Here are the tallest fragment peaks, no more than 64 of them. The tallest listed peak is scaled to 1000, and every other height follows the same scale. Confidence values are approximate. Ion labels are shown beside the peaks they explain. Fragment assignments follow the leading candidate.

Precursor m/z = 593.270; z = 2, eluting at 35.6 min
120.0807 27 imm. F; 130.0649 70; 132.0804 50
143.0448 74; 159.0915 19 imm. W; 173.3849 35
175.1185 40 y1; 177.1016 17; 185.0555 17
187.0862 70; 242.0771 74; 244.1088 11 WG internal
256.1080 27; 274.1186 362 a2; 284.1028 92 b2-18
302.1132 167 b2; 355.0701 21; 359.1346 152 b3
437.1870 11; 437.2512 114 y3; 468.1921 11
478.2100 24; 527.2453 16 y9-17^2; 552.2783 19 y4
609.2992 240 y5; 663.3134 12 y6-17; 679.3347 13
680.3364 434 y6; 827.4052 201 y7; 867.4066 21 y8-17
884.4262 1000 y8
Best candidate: DWGFAGDYVR
Conf.: 99%
Also possible: none found
Calculated mass: 1184.5251 Da
Bond coverage: 7 of 9
Protein: GDP-mannose 4,6-dehydratase (gmd, A0A0D8FTD5)
Position in protein: 218-227
Species: Ferrimicrobium acidiphilum
Precursor neutral mass: 1184.525 Da

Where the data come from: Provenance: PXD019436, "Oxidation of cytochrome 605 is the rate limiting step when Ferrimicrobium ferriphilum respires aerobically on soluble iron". Species sampled: Ferrimicrobium acidiphilum DSM 19497. Conditions of this sample: strain: DSM 19497; material: cells. The peptides come from proteins digested with trypsin. How were the spectra acquired? On Orbitrap Fusion, using HCD.